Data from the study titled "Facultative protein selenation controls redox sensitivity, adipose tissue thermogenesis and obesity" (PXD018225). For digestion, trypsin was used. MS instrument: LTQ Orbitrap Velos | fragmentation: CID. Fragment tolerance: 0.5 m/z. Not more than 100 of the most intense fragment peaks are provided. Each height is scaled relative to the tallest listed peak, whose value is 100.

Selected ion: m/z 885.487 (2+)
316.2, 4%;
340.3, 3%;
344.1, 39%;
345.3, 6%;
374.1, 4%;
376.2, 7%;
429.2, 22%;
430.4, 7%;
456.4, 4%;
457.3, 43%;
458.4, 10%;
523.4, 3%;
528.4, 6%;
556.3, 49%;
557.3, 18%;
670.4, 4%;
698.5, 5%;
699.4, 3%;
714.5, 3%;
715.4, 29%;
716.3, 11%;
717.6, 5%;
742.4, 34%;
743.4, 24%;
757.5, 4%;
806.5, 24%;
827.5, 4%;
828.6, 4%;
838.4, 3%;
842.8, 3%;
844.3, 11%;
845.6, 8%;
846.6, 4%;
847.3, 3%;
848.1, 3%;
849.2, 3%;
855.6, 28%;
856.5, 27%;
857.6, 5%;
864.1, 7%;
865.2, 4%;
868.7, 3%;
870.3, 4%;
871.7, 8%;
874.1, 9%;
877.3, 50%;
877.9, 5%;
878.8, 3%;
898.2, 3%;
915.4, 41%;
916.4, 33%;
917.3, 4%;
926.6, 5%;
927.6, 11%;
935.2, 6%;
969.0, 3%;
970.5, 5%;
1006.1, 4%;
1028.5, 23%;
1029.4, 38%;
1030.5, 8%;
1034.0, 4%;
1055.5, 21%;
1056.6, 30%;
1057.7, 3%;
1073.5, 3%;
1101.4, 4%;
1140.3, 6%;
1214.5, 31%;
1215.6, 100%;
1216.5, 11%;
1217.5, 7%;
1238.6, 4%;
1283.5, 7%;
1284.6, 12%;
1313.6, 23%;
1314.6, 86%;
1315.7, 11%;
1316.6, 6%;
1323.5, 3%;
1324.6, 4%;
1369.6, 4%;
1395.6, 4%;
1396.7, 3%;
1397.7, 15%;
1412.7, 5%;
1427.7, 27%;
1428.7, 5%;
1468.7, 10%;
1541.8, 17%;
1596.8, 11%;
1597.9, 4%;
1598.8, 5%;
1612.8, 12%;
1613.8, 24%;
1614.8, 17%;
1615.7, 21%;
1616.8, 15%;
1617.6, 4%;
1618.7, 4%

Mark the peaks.
556.3 = b3 | 457.3 = b2 | 915.4 = y7 | 344.1 = b1 | 742.4 = b4 | 1214.5 = y9 | 715.4 = y5 | 855.6 = b5 | 1313.6 = y10 | 1028.5 = y8 | 429.2 = a2 | 1055.5 = b7 | 557.3 = b3 iso1 | 716.3 = y5 iso1 | 844.3 = y6 | 458.4 = b2 iso1 | 528.4 = a3 | 926.6 = b6 | 374.1 = y3 | 316.2 = a1 | 714.5 = a4 | 838.4 = b5-NH3

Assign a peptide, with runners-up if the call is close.
(tmt)-NIVWIAEC(nem)IAQR - 0.99

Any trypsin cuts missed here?
The peptide contains none.

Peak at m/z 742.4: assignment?
m/z 742.4, ion b4, the first 4 residues (NIVW), charge 1+.